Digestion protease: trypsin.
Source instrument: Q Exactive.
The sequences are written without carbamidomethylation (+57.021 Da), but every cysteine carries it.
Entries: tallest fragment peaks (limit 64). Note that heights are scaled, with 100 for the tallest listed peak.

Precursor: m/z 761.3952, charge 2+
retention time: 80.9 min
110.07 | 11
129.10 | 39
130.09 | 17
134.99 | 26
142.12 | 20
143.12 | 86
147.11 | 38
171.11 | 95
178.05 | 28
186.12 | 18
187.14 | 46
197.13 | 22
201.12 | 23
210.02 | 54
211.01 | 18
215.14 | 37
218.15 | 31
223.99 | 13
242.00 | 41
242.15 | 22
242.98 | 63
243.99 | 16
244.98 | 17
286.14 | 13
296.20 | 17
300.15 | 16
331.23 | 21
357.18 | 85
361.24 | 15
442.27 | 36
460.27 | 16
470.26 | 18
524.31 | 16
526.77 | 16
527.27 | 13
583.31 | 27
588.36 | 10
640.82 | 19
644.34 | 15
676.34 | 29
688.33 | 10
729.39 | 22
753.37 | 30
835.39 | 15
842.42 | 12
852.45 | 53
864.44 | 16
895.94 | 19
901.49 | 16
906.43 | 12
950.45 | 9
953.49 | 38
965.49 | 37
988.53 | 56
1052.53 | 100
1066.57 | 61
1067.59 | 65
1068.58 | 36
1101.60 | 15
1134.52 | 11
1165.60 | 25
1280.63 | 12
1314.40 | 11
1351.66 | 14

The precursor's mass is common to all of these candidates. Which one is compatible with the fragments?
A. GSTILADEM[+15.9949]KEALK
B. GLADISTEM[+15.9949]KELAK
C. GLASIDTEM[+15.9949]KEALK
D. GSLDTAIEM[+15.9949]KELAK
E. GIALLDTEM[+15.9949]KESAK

GLADISTEM[+15.9949]KELAK, candidate B. The number of matched b and y ions is 6 for A, 20 for B, 14 for C, 7 for D and 9 for E.

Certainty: very high, 99%
Matched peaks: 1052.53 [y9]; 171.11 [b2]; 143.12 [a2]; 357.18 [b4]; 988.53 [y9-CH4SO]; 129.10 [y1-H2O]; 147.11 [y1]; 965.49 [y8]; 442.27 [y4-H2O]; 218.15 [y2]; 676.34 [y12 2+]; 583.31 [y10 2+]; 1165.60 [y10]; 201.12 [y2-NH3]; 729.39 [parent-CH4SO 2+]; 242.15 [b3]; 331.23 [y3]; 640.82 [y11 2+]; 470.26 [b5]; 130.09 [y1-NH3]; 526.77 [y9 2+]; 901.49 [y8-CH4SO]; 460.27 [y4]; 300.15 [LAD internal]; 864.44 [y7]; 644.34 [y12-CH4SO 2+]; 1351.66 [y12]; 1280.63 [y11]; 588.36 [y5]; 688.33 [b13 2+]